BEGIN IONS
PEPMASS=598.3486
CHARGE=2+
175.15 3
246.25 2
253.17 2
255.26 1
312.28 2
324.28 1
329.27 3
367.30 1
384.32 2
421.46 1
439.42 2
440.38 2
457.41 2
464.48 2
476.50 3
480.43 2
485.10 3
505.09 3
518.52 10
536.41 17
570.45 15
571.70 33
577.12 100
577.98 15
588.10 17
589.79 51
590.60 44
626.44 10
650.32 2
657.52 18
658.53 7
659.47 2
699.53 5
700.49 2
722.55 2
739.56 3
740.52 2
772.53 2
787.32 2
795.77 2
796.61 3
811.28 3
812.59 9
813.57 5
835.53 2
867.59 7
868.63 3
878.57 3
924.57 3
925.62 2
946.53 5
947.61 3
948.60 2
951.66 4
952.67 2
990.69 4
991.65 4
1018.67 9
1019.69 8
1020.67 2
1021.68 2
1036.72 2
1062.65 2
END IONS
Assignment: [Carbamyl]-AIRLELQGPR, probability 80% or something unlisted, probability 20%
Labelled peaks:
m/z 175.15: y1+
m/z 329.27: y3+
m/z 457.41: y4+
m/z 570.45: y5+
m/z 699.53: y6+
m/z 812.59: y7+
m/z 384.32: b3+
m/z 626.44: b5+
m/z 739.56: b6+
m/z 867.59: b7+
m/z 924.57: b8+
m/z 312.28: y3-NH3+
m/z 951.66: y8-NH3+
m/z 367.30: b3-NH3+
m/z 480.43: b4-NH3+
m/z 722.55: b6-NH3+
m/z 589.79: prec-H2O++
m/z 700.49: y6+ isotope
m/z 740.52: b6+ isotope
m/z 813.57: y7+ isotope
m/z 868.63: b7+ isotope
m/z 925.62: b8+ isotope
m/z 952.67: y8-NH3+ isotope

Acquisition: Species in the dataset: Homo sapiens and Mus musculus. Sample conditions: method: CID, ion trap MS/MS peak list (MaxQuant). Enzymatic digestion was performed using trypsin. Fragment m/z values are accurate only to about 0.5.